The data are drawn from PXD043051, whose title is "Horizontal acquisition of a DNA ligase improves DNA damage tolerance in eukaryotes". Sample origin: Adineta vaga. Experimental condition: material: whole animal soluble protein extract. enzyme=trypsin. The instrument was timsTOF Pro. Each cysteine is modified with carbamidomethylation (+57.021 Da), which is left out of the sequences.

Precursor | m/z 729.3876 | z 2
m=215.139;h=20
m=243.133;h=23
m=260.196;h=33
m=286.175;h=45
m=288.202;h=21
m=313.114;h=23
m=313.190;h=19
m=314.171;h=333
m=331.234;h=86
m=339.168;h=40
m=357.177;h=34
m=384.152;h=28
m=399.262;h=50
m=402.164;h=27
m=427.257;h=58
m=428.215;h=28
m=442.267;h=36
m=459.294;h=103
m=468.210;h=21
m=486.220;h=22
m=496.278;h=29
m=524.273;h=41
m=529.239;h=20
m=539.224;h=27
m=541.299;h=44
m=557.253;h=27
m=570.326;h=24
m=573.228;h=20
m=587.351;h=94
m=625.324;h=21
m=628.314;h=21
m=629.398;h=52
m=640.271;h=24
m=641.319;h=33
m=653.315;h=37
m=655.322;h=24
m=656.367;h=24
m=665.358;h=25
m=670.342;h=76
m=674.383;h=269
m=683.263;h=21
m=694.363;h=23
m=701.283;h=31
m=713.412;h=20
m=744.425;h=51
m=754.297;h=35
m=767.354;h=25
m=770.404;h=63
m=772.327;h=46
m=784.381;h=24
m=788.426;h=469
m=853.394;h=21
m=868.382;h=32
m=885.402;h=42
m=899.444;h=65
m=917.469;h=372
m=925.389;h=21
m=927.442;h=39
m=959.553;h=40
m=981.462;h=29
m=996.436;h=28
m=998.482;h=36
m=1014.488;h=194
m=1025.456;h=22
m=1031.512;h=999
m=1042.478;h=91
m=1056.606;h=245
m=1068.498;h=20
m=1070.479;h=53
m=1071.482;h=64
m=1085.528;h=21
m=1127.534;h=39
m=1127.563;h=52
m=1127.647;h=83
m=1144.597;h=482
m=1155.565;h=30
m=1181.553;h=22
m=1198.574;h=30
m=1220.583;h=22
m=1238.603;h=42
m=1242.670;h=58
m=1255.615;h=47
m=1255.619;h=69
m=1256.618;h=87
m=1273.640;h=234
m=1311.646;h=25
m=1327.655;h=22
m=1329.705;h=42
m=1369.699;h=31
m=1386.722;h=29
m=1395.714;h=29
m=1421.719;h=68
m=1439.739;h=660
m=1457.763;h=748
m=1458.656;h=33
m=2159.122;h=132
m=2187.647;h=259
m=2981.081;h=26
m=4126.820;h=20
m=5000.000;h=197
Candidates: {"ALEINENSQQALK": "60%", "AIEINENSQQALK": "30%", "ALELNENSQQALK": "10%"}
Neutral mass: 1456.761 Da
Explained peaks for the first candidate: internal LE-CO 215.139 | internal LE 243.133 | y(2) 260.196 | a(3) 286.175 | b(3) 314.171 | y(3) 331.234 | internal EIN-H2O 339.168 | internal EIN 357.177 | a(4) 399.262 | b(4) 427.257 | y(4)-NH3 442.267 | y(4) 459.294 | internal EINE 486.220 | b(5)-NH3 524.273 | b(5) 541.299 | y(5)-NH3 570.326 | y(5) 587.351 | y(11)-H2O++ 628.314 | b(6)-NH3 653.315 | y(6)-H2O 656.367 | b(6) 670.342 | y(6) 674.383 | b(7)-NH3 767.354 | b(7) 784.381 | y(7) 788.426 | y(8) 917.469 | b(9)-H2O 981.462 | y(9)-NH3 1014.488 | y(9) 1031.512 | b(10) 1127.534 | y(10)-NH3 1127.563 | y(10) 1144.597 | b(11)-NH3 1181.553 | b(11) 1198.574 | y(11)-H2O 1255.619 | y(11)-NH3 1256.618 | y(11) 1273.640 | b(12) 1311.646 | y(12)-NH3 1369.699 | y(12) 1386.722 | precursor 1457.763